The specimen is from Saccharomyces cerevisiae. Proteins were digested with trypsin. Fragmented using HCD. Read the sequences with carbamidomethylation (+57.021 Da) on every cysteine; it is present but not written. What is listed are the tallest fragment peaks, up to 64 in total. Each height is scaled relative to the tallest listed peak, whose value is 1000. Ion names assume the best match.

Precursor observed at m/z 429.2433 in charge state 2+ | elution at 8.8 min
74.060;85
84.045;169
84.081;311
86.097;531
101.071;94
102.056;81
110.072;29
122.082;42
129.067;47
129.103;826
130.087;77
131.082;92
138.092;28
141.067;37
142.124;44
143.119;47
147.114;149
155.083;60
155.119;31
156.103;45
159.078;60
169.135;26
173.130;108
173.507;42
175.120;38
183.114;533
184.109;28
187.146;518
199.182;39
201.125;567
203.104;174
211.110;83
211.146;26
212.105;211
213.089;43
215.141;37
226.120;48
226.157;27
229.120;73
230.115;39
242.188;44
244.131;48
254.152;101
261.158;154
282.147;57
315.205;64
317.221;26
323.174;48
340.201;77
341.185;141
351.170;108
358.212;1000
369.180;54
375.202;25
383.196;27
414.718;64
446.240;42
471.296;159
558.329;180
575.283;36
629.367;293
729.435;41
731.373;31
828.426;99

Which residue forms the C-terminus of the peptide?
It is lysine (K).

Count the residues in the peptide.
The peptide is 8 residues long.

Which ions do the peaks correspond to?
E-H2O immonium 84.045, K-NH3 immonium 84.081, L/I immonium 86.097, a1 102.056, y1-H2O 129.103, y1-NH3 130.087, int AS-CO 131.082, int AS-H2O 141.067, y1 147.114, int AS 159.078, int PN-CO 184.109, a2 201.125, b2-H2O 211.110, int LP 211.146, int PN 212.105, b2 229.120, y2-NH3 244.131, y2 261.158, b3-H2O 282.147, y3-H2O 340.201, y3-NH3 341.185, y3 358.212, b4-H2O 369.180, y4 471.296, y5 558.329, y6 629.367

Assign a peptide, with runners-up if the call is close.
EVASLPNK
Match confidence: 99%
Probable second peptide in the scan: TILKPGVEANNK (3+), giving b2 215.141, y3 375.202, y4 446.240, y5 575.283, y7 731.373, y8 828.426